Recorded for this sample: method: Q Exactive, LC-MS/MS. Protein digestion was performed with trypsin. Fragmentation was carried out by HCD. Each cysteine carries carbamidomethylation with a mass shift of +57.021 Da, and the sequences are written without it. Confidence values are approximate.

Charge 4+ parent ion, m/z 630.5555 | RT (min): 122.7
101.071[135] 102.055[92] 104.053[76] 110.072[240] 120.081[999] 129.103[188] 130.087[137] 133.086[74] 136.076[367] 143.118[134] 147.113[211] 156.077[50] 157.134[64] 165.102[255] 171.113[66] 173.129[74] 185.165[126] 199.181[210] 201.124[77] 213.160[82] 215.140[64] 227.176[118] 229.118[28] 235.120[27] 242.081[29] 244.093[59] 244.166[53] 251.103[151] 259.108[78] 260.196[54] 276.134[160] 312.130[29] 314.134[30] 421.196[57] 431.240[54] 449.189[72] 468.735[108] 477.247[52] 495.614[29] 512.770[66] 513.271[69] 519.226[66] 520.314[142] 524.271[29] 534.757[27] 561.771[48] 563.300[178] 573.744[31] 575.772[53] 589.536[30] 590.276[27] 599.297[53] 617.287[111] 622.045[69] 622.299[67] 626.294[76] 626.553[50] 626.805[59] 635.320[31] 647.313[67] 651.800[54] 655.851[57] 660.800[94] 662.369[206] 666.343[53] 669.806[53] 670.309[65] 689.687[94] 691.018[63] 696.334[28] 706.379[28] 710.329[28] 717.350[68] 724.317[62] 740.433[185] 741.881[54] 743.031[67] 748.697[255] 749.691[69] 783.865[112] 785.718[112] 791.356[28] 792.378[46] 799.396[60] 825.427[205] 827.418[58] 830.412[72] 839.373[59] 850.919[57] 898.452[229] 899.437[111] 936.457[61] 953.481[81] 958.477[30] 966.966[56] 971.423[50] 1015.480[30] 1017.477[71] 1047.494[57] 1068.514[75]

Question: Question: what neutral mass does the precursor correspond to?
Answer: 2518.193 Da, i.e. (m/z − 1.00728) × 4.

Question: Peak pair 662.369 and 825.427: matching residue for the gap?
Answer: They sit 163.058 apart, and that matches tyrosine (Y) (residue mass 163.063).

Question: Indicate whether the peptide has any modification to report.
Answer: No reportable modification.

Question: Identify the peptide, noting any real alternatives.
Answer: FQSSHHPTDITSLDQYVERMK (prob. 0.99)

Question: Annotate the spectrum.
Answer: immonium F = 120.081 | immonium Y = 136.076 | y19+++ = 748.697 | immonium H = 110.072 | y15++ = 898.452 | y1 = 147.113 | y5 = 662.369 | y6 = 825.427 | y1-H2O = 129.103 | y4 = 563.300 | b2 = 276.134 | y1-NH3 = 130.087 | immonium Q = 101.071 | b14++ = 783.865 | b11-H2O++ = 617.287 | y7-NH3++ = 468.735 | b12-H2O++ = 660.800 | immonium E = 102.055 | y7 = 953.481 | b2-NH3 = 259.108 | internal SL = 201.124 | b11++ = 626.294 | immonium M = 104.053 | y8 = 1068.514 | internal SL-CO = 173.129 | internal SSHH = 449.189 | b13-H2O++ = 717.350 | b9++ = 519.226 | b12++ 13C = 670.309 | internal IT = 215.140 | b6 = 724.317 | y7-NH3 = 936.457 | y13++ = 799.396 | internal DQ = 244.093 | b15-NH3++ = 839.373 | y16++ = 966.966 | y12++ = 741.881 | b10++ = 575.772 | b12++ = 669.806 | y15+++ = 599.297 | y7++ = 477.247 | y19++++ = 561.771 | y16-NH3++ = 958.477 | internal PTD = 314.134 | internal SSH = 312.130 | internal DI = 229.118 | y8++ = 534.757 | internal HP = 235.120